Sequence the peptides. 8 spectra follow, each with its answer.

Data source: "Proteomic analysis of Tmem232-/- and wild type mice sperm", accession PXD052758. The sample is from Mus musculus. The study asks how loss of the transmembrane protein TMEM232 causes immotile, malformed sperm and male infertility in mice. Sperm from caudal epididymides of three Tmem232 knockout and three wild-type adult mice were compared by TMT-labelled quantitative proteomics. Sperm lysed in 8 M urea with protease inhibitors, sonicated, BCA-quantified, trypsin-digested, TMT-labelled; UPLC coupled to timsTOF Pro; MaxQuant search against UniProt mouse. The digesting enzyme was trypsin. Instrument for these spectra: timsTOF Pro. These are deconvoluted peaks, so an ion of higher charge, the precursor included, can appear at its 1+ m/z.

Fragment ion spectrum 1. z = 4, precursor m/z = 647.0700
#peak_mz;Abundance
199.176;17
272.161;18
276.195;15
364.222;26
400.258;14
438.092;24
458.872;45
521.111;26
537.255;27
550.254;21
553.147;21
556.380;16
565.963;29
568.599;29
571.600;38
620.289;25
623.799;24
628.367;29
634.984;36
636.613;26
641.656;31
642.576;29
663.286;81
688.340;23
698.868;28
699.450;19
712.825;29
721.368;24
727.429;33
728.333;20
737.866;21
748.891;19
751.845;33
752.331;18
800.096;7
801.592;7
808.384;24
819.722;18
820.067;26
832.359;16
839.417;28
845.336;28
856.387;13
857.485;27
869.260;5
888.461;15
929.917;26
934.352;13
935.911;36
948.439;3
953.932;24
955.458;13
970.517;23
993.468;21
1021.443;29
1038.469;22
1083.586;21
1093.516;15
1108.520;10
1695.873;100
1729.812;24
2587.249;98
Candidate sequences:
* KSALIDVENIEEHNAEDHHKEK - highly likely, 90%
Peak labels: 272.161 [SAL internal]; 364.222 [b7^2]; 400.258 [b4]; 620.289 [y15^3]; 628.367 [b6]; 642.576 [p-H2O^4]; 727.429 [b7]; 751.845 [y12^2]; 808.384 [y13^2]; 819.722 [y21^3]; 856.387 [y14-H2O^2]; 929.917 [y15^2]; 970.517 [b9]; 993.468 [y8]; 1083.586 [b10]; 1093.516 [y18^2]; 1729.812 [y14]

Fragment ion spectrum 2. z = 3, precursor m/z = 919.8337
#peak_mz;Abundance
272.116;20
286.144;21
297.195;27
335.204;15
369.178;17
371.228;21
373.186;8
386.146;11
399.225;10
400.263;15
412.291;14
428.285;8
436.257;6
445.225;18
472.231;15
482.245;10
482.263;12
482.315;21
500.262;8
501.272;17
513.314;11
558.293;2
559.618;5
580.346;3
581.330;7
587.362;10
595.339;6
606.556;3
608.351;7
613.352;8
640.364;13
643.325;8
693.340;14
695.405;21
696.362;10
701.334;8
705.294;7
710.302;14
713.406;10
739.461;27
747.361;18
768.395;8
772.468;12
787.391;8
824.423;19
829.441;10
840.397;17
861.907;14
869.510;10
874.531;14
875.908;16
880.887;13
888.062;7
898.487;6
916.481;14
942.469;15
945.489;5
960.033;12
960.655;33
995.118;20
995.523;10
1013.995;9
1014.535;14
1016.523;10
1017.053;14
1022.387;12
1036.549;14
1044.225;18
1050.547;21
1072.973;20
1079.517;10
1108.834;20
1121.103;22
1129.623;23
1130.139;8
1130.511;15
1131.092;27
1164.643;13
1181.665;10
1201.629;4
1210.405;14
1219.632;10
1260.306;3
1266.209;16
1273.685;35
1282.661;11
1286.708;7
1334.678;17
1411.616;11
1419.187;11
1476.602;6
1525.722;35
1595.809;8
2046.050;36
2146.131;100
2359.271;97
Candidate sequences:
* IDGITIVQSLAIMEYLEETRPIPR - highly likely, 90%
Peak labels: 286.144 [b3]; 371.228 [a4]; 399.225 [b4]; 482.263 [b5-H2O]; 482.315 [y4]; 500.262 [b5]; 595.339 [b6-H2O]; 613.352 [b6]; 739.461 [y6]; 1014.535 [y17-H2O^2]; 1121.103 [y19-NH3^2]; 1129.623 [y19^2]; 1273.685 [y10]; 2046.050 [y17]; 2359.271 [y20]

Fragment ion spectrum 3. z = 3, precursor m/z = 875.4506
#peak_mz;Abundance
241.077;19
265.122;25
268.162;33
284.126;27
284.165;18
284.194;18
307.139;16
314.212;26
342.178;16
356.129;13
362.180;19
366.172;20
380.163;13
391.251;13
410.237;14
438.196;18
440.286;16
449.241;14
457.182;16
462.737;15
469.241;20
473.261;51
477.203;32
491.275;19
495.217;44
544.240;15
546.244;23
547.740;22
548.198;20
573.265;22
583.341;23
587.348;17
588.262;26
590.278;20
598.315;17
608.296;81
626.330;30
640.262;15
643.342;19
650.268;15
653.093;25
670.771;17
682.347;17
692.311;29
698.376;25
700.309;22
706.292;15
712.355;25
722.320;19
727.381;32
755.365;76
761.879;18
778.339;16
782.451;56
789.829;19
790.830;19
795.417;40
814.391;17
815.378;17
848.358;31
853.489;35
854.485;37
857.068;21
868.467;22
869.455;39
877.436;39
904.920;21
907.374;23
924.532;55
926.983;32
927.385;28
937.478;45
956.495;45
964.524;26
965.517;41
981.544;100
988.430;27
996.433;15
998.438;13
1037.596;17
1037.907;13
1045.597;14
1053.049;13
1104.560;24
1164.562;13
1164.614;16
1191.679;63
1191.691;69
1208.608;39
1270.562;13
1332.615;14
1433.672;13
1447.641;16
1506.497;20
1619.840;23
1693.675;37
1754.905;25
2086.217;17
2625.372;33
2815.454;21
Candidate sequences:
* EIHDLFLSFDDTPLGAASLAQVHK - highly likely, 90%
Peak labels: 362.180 [b3-H2O]; 410.237 [PLGAA internal]; 469.241 [b8-H2O^2]; 477.203 [b4-H2O]; 491.275 [y10^2]; 495.217 [b4]; 587.348 [y12-H2O^2]; 608.296 [b5]; 755.365 [b6]; 782.451 [y7]; 853.489 [y8]; 854.485 [y8 13C]; 868.467 [b7]; 869.455 [p-H2O^3]; 877.436 [b16-H2O^2]; 924.532 [y9]; 926.983 [y18-NH3^2]; 937.478 [b8-H2O]; 964.524 [y10-NH3]; 981.544 [y10]; 1191.679 [y12]; 1332.615 [b11]; 1433.672 [b12]

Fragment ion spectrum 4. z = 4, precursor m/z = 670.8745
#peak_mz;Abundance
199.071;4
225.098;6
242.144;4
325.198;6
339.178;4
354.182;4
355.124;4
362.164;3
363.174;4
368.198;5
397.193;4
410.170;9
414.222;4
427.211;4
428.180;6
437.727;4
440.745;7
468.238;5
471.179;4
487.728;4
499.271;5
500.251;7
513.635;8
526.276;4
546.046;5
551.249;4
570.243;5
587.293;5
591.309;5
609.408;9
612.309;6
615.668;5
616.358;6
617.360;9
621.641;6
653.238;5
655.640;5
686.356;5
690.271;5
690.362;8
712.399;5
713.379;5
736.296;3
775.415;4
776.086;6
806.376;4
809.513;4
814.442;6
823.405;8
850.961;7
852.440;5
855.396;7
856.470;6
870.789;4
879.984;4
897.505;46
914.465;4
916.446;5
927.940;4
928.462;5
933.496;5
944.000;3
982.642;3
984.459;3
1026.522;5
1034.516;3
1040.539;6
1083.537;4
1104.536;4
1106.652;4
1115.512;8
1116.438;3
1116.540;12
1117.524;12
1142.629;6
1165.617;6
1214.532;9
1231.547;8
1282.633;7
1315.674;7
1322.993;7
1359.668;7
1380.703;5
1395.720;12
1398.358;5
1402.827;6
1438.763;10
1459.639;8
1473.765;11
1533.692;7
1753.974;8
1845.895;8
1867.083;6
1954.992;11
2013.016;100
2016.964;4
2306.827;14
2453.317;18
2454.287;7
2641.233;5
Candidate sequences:
* ILKDQDTLSQHGIHDGLTVHLVIK - highly likely, 90%
Peak labels: 499.271 [b9-NH3^2]; 513.635 [y14^3]; 609.408 [y5]; 616.358 [y11^2]; 713.379 [b6]; 776.086 [y21^3]; 809.513 [y7]; 814.442 [b7]; 856.470 [y23^3]; 1753.974 [y16]; 1867.083 [y17]; 1954.992 [b18-H2O]; 2454.287 [y22]

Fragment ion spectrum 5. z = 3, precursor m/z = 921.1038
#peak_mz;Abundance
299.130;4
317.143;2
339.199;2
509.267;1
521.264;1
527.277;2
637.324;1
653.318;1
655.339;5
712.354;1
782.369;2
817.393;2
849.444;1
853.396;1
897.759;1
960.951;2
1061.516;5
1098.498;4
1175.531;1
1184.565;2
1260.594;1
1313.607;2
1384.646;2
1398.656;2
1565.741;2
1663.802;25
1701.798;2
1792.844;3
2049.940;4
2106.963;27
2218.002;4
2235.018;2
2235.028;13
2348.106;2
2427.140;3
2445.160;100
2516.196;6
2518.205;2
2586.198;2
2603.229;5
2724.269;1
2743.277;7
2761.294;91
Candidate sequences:
* ASSAPLQGEQEPPAHEAPDTQVTSASR - almost certain, 99%
Peak labels: 299.130 [b4-H2O]; 317.143 [b4]; 339.199 [PLQ internal]; 509.267 [b6-H2O]; 521.264 [y5]; 527.277 [b6]; 637.324 [b7-H2O]; 655.339 [b7]; 712.354 [b8]; 849.444 [y8]; 960.951 [y18^2]; 1061.516 [y10]; 1098.498 [b11]; 1398.656 [y13]; 1663.802 [y16]; 1792.844 [y17]; 2049.940 [y19]; 2106.963 [y20]; 2218.002 [y21-NH3]; 2235.028 [y21]; 2348.106 [y22]; 2427.140 [y23-H2O]; 2445.160 [y23]; 2516.196 [y24]; 2586.198 [y25-NH3]; 2603.229 [y25]; 2761.294 [p]

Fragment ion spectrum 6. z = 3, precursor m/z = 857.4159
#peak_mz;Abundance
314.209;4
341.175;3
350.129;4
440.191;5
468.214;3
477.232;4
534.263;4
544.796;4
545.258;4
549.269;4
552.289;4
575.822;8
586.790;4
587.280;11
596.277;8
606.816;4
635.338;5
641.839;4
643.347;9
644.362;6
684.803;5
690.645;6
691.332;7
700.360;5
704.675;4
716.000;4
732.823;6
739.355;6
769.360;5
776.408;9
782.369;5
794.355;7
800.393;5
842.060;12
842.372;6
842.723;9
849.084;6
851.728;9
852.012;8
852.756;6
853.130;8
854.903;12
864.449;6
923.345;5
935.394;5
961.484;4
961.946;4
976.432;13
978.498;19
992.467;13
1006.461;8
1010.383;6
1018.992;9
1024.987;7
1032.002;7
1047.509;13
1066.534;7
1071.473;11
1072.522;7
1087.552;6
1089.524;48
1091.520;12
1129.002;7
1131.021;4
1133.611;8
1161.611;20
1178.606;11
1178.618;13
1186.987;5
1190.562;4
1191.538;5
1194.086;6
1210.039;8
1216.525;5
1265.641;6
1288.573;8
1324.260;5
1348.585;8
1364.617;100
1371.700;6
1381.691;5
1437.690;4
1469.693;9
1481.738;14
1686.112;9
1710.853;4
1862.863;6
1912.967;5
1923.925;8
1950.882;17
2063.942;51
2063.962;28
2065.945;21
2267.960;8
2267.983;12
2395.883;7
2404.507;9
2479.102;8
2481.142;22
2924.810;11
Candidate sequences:
* EAIQHITGQSLSDTPEYINYYK - highly likely, 90%
Peak labels: 545.258 [y8^2]; 586.790 [y9-H2O^2]; 587.280 [y4]; 700.360 [y5]; 776.408 [b7-NH3]; 851.728 [p-NH3^3]; 961.484 [b9-NH3]; 978.498 [b9]; 992.467 [y7]; 1047.509 [b10-H2O]; 1089.524 [y8]; 1131.021 [b20^2]; 1178.618 [b11]; 1190.562 [y9]; 1265.641 [b12]; 1288.573 [y10-NH3]; 1481.738 [b14]

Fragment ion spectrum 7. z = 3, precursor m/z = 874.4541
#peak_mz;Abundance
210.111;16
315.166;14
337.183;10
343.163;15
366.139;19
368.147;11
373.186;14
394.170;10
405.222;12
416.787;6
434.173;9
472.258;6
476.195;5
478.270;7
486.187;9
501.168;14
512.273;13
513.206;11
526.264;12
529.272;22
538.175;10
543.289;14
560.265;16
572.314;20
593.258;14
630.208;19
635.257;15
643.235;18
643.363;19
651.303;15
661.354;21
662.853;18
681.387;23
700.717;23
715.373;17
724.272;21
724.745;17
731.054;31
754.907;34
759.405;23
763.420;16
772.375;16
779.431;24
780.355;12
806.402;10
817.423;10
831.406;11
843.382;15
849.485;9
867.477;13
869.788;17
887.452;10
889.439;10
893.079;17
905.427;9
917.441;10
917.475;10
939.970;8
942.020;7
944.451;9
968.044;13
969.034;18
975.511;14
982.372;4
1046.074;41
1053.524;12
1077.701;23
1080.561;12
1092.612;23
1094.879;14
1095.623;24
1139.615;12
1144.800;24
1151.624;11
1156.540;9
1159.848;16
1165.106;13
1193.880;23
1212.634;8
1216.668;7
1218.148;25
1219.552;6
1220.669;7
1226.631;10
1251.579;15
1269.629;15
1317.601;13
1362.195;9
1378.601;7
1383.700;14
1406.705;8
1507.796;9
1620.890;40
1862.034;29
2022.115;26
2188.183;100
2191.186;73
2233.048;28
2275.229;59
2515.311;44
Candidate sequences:
* VSC(cam)SPASAQLLSVLQGLMHLEPAGR - almost certain, 99%
Peak labels: 343.163 [SPAS internal]; 434.173 [b4]; 512.273 [y9^2]; 513.206 [b5-H2O]; 529.272 [y5]; 661.354 [y12^2]; 779.431 [y7]; 867.477 [y16^2]; 1046.074 [y20^2]; 1080.561 [y10]; 1218.148 [y23^2]; 1507.796 [y14]; 1620.890 [y15]; 1862.034 [y17]; 2188.183 [y21]; 2275.229 [y22]

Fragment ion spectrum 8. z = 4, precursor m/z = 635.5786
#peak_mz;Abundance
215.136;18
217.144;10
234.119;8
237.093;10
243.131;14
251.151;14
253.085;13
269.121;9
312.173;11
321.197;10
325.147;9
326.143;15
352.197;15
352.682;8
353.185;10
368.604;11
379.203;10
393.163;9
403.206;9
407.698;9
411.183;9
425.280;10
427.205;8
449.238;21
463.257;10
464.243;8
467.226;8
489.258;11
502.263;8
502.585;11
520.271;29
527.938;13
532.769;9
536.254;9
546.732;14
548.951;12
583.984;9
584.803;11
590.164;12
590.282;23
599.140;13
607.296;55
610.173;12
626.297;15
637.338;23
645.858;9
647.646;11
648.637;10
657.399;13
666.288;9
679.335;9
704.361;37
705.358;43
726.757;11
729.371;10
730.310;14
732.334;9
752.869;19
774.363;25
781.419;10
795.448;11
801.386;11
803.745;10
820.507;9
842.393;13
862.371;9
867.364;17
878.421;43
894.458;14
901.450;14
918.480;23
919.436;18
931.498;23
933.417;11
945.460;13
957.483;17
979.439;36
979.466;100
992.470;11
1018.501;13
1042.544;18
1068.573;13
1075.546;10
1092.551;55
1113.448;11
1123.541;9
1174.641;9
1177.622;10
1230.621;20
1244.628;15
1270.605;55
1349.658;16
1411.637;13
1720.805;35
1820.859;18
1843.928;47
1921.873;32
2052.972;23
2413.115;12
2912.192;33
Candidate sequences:
* LEILIHTSEHHHLTSSPSAHHR - almost certain, 99%
Peak labels: 215.136 [a2]; 243.131 [b2]; 312.173 [y2]; 326.143 [HTS internal]; 352.197 [IHT internal]; 352.682 [y6^2]; 449.238 [y3]; 489.258 [HHLT internal]; 502.263 [y4-H2O]; 520.271 [y4]; 590.282 [y5-NH3]; 607.296 [y5]; 704.361 [y6]; 774.363 [y7-NH3]; 820.507 [b7]; 878.421 [y8]; 918.480 [b16^2]; 979.466 [y9]; 1075.546 [y10-NH3]; 1092.551 [y10]; 1349.658 [y12-NH3]; 1820.859 [y16]; 2052.972 [y18-H2O]